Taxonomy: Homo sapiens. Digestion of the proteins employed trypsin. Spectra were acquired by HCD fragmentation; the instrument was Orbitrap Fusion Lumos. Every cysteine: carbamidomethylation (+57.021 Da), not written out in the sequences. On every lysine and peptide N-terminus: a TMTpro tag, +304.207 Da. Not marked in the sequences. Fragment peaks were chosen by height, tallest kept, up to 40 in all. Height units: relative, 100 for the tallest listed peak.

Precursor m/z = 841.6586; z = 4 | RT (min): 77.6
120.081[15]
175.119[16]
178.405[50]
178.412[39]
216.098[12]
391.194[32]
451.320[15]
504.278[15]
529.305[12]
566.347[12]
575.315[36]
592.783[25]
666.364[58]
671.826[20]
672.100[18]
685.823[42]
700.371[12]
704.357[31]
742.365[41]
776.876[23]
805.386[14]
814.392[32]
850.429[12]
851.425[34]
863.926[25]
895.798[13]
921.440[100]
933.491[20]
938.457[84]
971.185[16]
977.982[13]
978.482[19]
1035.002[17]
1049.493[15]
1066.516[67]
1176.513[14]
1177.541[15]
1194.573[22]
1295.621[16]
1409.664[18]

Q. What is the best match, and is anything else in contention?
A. HSHPGFGCWLSGVDINTQQSFEALSER (confidence 0.99)

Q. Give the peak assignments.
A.
y1	175.119
y3	391.194
y4	504.278
y5	575.315
y6	704.357
y7	851.425
y8	938.457
y9	1066.516
y10	1194.573
y11	1295.621
y12	1409.664
b2	529.305
b3	666.364
b8++	592.783
b9++	685.823
b10++	742.365
b12++	814.392
b13++	863.926
b14++	921.440
b15++	977.982
b16++	1035.002
y9-NH3	1049.493
y10-NH3	1177.541
b11-H2O++	776.876
b12-H2O++	805.386
internal-NT	216.098
immonium F	120.081
b15++ iso1	978.482

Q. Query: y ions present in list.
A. y1, y3, y4, y5, y6, y7, y8, y9, y10, y11 and y12.

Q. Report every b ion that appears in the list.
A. b2, b3, b8, b9, b10, b12, b13, b14, b15 and b16.

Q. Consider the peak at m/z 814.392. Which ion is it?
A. That peak, m/z 814.392, is b12++: the first 12 residues (HSHPGFGCWLSG), charge 2+.